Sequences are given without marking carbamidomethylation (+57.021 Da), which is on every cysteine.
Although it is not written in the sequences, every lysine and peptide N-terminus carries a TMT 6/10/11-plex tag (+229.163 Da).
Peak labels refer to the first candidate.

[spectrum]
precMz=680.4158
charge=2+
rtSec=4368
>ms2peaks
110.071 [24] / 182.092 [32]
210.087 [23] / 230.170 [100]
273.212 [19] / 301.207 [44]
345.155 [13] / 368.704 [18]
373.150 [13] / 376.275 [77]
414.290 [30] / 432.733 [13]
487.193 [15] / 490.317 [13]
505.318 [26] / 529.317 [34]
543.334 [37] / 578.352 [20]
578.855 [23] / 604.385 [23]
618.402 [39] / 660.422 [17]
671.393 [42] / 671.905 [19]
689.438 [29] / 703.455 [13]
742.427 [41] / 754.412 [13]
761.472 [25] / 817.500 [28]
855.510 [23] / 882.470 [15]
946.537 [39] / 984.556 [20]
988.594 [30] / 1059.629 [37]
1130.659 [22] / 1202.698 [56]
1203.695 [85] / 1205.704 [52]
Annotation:
230.170 → tag ion
273.212 → a1
301.207 → b1
376.275 → y1
414.290 → b2
505.318 → y2
543.334 → b3
618.402 → y3
671.393 → b4
671.905 → p-NH3++
689.438 → y4
742.427 → b5
817.500 → y5
855.510 → b6
946.537 → y6
984.556 → b7
1059.629 → y7
Proposed sequence: ALEQALEK (firm, 99%)
Modified residues: only the fixed ones; Calculated mass: 1358.8175 Da; Intensity explained: 52%; Bond coverage: 7 of 7; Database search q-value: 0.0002; Protein match: Aminopeptidase N (ANPEP, P79171); Protein positions: 937-944; Protein's organism: Felis catus; Order not shown by the fragments: none

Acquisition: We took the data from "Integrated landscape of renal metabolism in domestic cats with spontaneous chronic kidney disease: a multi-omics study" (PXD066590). The sample under study is from Felis catus. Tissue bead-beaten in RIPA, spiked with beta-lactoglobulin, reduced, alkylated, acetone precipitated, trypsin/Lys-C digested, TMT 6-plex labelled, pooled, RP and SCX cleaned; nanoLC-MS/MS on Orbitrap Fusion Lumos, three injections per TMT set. Sample conditions: material: kidney medulla. Protease: trypsin. Note that the instrument was Orbitrap Fusion Lumos.